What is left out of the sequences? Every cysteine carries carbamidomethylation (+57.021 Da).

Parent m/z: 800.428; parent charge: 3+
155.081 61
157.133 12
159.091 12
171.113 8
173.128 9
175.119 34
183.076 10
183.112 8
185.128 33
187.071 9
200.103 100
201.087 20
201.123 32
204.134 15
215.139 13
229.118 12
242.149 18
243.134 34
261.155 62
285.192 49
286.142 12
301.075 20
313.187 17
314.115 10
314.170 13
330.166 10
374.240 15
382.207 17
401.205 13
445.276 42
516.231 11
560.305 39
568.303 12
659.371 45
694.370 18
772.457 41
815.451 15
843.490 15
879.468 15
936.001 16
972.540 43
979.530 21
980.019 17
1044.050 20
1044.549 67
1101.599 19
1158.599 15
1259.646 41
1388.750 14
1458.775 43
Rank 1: AGALESIEAVAKDTAEALVDALGGK - 99%
Formula: C103H175N27O38 | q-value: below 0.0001 | Protein's organism: Ruegeria pomeroyi | Neutral mass: 2398.262 Da
Assigned peaks:
157.133 internal AL-CO
171.113 internal AV
173.128 internal SI-CO
183.076 internal EA-H2O
183.112 internal SI-H2O
185.128 internal AL
187.071 internal DA
200.103 b3
201.087 internal EA
201.123 internal SI
204.134 y2
215.139 internal LE-CO
242.149 internal GAL
243.134 internal LE
261.155 y3
285.192 a4
286.142 internal VDA
313.187 b4
314.170 internal ALE
330.166 internal LES
374.240 y4
401.205 internal ALES
445.276 y5
560.305 y6
659.371 y7
694.370 y14(2+)
772.457 y8
843.490 y9
879.468 y18(2+)
936.001 y19(2+)
972.540 y10
979.530 y20(2+)
1044.050 y21(2+)
1259.646 y13
1458.775 y15

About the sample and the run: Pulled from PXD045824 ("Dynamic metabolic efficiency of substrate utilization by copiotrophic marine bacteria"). The study covers Alteromonas macleodii and Ruegeria pomeroyi DSS-3. The sample: strain: DSS-3; material: cells; medium: acetate. Peptides were generated by digestion with trypsin. Instrument = Orbitrap Fusion.